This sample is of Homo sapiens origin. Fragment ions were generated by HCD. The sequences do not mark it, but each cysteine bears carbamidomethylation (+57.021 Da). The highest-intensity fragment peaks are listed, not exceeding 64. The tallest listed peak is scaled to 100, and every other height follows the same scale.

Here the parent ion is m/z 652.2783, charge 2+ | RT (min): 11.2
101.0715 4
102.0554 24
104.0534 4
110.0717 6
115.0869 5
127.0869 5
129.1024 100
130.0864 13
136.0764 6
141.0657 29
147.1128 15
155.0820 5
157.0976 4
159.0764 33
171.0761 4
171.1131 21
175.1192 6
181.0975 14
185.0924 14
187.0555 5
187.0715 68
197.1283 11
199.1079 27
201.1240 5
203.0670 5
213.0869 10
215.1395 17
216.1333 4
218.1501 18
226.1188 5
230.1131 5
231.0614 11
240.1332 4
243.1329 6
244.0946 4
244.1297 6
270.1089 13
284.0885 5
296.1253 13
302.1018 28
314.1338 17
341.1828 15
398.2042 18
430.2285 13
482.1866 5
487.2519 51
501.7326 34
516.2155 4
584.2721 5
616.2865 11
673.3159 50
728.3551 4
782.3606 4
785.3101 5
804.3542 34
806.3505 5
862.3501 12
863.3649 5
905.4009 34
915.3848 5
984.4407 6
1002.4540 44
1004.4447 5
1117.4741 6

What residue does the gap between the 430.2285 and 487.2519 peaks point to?
Delta = 57.0234; match: glycine (G) (residue mass 57.0215).

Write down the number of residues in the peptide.
It has 13 residues.

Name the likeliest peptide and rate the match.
{"ADDPTMGEGPDKA": "firm, 99%"}

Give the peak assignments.
218.1501	y(2)
430.2285	y(4)
487.2519	y(5)
616.2865	y(6)
673.3159	y(7)
804.3542	y(8)
905.4009	y(9)
1002.4540	y(10)
501.7326	y(10)^2
1117.4741	y(11)
187.0715	b(2)
302.1018	b(3)
201.1240	y(2)-17
984.4407	y(10)-18
284.0885	b(3)-18
482.1866	b(5)-18
159.0764	a(2)
127.0869	int GP-28
155.0820	int GP
171.1131	int PT-28
181.0975	int PT-18
185.0924	int DP-28
199.1079	int PT
203.0670	int DD-28
213.0869	int DP
216.1333	int DK-28
231.0614	int DD
244.0946	int GEG
244.1297	int DK
270.1089	int GPD
296.1253	int DPT-18
314.1338	int DPT
341.1828	int PDK
398.2042	int GPDK
516.2155	int PTMGE
102.0554	imm E
104.0534	imm M

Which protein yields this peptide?
Syntaxin-binding protein 1 (STXBP1, P61764), residues 214 to 226.

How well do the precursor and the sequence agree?
Calc. m/z 652.2772, error +1.7 ppm.

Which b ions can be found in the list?
b2 and b3.